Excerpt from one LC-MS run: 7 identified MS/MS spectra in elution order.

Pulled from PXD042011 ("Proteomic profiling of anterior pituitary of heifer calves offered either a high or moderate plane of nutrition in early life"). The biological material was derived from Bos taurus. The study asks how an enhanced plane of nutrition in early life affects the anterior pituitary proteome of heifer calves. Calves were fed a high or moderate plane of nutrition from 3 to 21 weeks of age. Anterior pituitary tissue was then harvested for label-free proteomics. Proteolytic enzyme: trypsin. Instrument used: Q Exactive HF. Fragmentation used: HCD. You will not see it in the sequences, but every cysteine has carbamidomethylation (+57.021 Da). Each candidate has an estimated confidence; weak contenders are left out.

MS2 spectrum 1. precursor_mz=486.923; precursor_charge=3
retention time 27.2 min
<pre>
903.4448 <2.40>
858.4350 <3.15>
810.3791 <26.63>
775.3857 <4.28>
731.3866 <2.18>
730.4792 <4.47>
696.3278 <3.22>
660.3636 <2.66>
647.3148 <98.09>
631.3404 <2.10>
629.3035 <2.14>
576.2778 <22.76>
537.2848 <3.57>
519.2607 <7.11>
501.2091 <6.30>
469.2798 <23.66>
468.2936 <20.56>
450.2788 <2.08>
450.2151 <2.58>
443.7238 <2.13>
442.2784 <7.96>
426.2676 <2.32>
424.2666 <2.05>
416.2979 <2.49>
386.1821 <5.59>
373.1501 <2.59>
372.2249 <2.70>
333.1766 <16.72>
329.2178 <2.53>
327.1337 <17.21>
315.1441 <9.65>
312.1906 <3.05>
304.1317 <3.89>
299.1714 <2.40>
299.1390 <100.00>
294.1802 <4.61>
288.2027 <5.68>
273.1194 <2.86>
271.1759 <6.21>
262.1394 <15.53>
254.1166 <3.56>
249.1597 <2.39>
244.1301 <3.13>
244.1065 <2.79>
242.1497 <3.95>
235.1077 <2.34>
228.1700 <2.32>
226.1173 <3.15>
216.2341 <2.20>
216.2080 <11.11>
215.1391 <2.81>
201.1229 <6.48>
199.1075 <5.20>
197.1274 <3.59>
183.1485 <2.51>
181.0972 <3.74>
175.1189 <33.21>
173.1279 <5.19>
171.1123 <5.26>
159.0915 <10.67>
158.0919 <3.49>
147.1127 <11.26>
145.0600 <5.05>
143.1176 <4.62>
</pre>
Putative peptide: SGQLGLQDEDLRK
Certainty: probable, 90%
Bond coverage: 8 of 12
Fragment matches: y1 at 147.1127; b2 at 145.0600; y6 at 775.3857; y9^2+ at 537.2848; b3 at 273.1194; y5 at 660.3636; y3 at 416.2979; y7 at 903.4448; y7-NH3^2+ at 443.7238
Probably co-isolated: YYAGWADK, charge 2, m/z 487.22; its peaks: y2 at 262.1394; b2 at 327.1337; y3 at 333.1766; y5 at 576.2778; y6 at 647.3148; y7 at 810.3791

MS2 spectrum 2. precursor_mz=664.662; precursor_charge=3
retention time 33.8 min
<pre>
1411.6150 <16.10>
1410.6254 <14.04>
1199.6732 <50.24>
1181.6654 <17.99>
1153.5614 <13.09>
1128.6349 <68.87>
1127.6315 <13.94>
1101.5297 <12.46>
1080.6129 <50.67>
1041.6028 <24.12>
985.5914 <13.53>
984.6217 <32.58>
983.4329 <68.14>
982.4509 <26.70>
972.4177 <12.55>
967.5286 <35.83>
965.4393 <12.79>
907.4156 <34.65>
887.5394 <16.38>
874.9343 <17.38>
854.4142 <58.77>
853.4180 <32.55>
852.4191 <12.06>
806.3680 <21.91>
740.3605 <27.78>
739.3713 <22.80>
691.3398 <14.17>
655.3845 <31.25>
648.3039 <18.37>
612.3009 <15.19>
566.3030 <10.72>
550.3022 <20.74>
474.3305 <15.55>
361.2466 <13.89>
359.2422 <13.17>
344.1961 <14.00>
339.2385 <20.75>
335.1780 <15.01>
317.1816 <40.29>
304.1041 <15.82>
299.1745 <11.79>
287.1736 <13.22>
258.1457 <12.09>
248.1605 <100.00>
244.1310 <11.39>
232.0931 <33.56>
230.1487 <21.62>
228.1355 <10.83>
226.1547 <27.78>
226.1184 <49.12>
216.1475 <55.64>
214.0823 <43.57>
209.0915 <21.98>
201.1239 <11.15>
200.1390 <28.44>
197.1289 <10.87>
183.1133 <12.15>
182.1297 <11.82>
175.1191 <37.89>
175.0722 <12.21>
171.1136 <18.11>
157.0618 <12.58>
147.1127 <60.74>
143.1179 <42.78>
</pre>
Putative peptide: DKPKLPENYTDETWQK
Certainty: probable, 90%
Bond coverage: 6 of 15
Fragment matches: y1 at 147.1127; b2-H2O at 226.1184; y7 at 907.4156; y6 at 806.3680; y14^2+ at 874.9343; y5 at 691.3398; y11 at 1410.6254; y2-NH3 at 258.1457; b2 at 244.1310

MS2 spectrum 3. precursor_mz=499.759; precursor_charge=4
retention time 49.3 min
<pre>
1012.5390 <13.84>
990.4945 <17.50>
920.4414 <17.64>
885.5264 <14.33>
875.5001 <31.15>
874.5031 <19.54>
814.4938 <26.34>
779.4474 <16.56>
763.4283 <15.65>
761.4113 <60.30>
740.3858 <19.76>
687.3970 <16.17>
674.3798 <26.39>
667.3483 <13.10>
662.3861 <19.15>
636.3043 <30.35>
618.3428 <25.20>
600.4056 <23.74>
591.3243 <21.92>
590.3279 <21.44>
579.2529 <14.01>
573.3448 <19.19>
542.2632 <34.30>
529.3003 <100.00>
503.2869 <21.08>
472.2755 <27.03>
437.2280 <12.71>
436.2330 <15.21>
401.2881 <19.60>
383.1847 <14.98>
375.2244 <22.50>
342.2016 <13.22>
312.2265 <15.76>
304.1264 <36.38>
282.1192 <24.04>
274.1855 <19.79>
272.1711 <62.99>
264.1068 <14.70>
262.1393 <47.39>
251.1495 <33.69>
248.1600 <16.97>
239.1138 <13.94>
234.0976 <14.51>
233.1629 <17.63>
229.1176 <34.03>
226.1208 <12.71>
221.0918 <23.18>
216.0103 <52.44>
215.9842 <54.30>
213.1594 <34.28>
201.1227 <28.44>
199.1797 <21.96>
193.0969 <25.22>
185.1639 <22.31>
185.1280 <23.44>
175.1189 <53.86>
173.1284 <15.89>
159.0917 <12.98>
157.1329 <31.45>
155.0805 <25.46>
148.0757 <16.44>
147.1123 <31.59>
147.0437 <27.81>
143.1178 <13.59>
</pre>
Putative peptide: GSHPEALEVHVDPVGPLDK
Certainty: confident, 99%
Bond coverage: 9 of 18
Fragment matches: y5 at 529.3003; y2 at 262.1393; y1 at 147.1123; b12^2+ at 636.3043; y4 at 472.2755; b3 at 282.1192; y3 at 375.2244; b9 at 920.4414; b3-H2O at 264.1068; b6 at 579.2529; internal LEV at 342.2016

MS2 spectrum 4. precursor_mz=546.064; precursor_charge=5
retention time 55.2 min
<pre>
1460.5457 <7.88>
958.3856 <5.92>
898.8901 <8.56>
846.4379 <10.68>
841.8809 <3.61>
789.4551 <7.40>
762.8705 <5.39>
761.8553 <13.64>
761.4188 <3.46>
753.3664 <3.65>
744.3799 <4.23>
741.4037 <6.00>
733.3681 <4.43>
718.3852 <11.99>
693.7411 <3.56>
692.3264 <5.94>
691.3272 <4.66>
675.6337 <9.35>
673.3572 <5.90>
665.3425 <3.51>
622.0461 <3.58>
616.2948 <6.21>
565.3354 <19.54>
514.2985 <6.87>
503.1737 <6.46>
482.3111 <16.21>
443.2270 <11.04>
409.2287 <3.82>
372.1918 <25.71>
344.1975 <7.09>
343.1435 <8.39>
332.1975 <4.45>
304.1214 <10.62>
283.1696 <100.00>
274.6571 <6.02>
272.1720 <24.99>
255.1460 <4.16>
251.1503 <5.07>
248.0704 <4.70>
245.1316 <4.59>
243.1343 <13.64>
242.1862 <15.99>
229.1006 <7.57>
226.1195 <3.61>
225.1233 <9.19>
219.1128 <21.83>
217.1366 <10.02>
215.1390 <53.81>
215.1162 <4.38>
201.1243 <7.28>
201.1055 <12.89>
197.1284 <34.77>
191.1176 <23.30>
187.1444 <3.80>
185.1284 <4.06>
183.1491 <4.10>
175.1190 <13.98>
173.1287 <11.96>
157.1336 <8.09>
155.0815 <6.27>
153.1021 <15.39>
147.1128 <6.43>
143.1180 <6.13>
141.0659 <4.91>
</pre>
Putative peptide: ELFALKPMNCPGHCLMFDHRPR
Certainty: probable, 90%
Bond coverage: 8 of 21
Fragment matches: y4^2+ at 283.1696; a2 at 215.1390; b3-H2O at 372.1918; y2 at 272.1720; internal FA-CO at 191.1176; internal FA at 219.1128; y4 at 565.3354; internal LK at 242.1862; y1 at 175.1190; b2 at 243.1343; y12^2+ at 761.8553; internal PM-CO at 201.1055; b4-H2O at 443.2270; internal LM-CO at 217.1366; y16^3+ at 675.6337; b2-H2O at 225.1233; internal PMN at 343.1435; internal AL-CO at 157.1336; internal PM at 229.1006; internal PMNC at 503.1737; internal PG at 155.0815; y9^2+ at 616.2948; y4-NH3^2+ at 274.6571; internal LM at 245.1316; internal LFA at 332.1975; y2-NH3 at 255.1460; internal AL at 185.1284; y13^2+ at 841.8809

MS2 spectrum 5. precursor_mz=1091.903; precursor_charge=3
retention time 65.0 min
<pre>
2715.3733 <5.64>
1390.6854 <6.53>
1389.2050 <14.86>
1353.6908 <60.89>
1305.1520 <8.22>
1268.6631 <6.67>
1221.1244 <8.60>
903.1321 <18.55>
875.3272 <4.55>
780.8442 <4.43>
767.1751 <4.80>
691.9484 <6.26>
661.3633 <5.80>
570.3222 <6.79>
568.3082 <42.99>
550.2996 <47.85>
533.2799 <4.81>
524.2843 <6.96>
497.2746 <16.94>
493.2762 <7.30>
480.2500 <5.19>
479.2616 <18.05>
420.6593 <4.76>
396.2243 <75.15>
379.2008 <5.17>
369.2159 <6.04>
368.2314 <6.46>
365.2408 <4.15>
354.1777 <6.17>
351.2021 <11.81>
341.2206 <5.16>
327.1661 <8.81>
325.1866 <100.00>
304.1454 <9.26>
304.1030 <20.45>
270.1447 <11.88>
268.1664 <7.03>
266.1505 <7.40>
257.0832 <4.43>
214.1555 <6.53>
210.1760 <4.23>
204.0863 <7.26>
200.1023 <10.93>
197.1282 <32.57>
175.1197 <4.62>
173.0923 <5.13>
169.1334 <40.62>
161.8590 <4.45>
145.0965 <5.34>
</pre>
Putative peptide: TAPVQAPPAPVVVTETPEPTMTSGVYRPPGAR
Certainty: probable, 90%
Bond coverage: 9 of 31
Fragment matches: internal PVQ at 325.1866; internal APVQ at 396.2243; y26^2+ at 1353.6908; b6-H2O at 550.2996; b6 at 568.3082; b5-H2O at 479.2616; b5 at 497.2746; b27^2+ at 1389.2050; b3 at 270.1447; b4-H2O at 351.2021; y23^2+ at 1221.1244; y25^2+ at 1305.1520; internal APP at 266.1505; internal PVQAP at 493.2762; internal APV at 268.1664; b4 at 369.2159; a2 at 145.0965; b5-NH3 at 480.2500; a4 at 341.2206; b2 at 173.0923; y1 at 175.1197

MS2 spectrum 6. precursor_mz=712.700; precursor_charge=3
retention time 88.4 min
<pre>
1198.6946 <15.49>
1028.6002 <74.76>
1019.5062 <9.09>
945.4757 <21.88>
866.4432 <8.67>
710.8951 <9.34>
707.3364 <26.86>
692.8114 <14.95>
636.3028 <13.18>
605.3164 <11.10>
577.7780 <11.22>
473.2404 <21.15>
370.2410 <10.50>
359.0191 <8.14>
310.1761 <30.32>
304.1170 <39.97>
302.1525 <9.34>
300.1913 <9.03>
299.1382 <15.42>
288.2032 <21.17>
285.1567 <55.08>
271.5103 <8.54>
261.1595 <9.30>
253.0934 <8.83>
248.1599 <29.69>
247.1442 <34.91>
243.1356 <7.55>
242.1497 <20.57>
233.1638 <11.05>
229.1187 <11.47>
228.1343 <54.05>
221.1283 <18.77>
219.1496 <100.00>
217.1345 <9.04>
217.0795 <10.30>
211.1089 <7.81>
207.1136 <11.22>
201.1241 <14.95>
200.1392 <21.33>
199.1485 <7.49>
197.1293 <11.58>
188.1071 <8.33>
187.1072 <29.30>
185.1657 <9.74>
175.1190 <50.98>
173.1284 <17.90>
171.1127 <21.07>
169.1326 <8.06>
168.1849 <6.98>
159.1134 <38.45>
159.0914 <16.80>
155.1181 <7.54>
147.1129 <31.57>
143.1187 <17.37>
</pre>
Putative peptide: VFSEIDRMPQLLAYYYK
Certainty: probable, 90%
Bond coverage: 6 of 16
Fragment matches: a2 at 219.1496; b2 at 247.1442; y1 at 147.1129; y2 at 310.1761; y5 at 707.3364; y15^2+ at 945.4757; y3 at 473.2404; y4 at 636.3028

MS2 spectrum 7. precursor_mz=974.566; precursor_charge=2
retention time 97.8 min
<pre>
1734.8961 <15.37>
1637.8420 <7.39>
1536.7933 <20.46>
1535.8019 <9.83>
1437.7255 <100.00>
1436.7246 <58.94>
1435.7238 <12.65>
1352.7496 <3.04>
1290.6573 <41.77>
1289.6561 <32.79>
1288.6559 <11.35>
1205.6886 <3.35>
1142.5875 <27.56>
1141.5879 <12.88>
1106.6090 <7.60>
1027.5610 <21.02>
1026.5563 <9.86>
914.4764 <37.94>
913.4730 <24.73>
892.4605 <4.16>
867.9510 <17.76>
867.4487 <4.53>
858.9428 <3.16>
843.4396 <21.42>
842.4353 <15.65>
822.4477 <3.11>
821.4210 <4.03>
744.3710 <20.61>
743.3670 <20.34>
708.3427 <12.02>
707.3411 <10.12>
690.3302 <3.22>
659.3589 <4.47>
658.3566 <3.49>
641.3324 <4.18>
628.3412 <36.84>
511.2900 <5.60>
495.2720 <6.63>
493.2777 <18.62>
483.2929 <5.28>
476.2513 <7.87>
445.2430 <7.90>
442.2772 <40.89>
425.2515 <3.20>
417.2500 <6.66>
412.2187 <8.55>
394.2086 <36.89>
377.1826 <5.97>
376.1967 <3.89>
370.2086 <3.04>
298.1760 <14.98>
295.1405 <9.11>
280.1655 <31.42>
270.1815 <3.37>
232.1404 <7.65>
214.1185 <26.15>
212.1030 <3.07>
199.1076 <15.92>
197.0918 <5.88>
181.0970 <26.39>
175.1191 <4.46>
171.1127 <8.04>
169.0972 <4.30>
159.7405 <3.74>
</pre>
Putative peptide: IAGAGILFVGGGIGGTILYAK
Certainty: probable, 90%
Bond coverage: 4 of 20
Fragment matches: b6 at 483.2929; y13 at 1205.6886; b5 at 370.2086; y14 at 1352.7496
Probably co-isolated: VNPTVFFDIAVDGEPLGR, charge 2, m/z 973.50; its peaks: y1 at 175.1191; b2 at 214.1185; y2 at 232.1404; b4 at 412.2187; y4 at 442.2772; b5 at 511.2900; y6 at 628.3412; b6 at 658.3566; y7 at 743.3670; y8 at 842.4353; y9 at 913.4730; y10 at 1026.5563; y11 at 1141.5879; y12 at 1288.6559; y13 at 1435.7238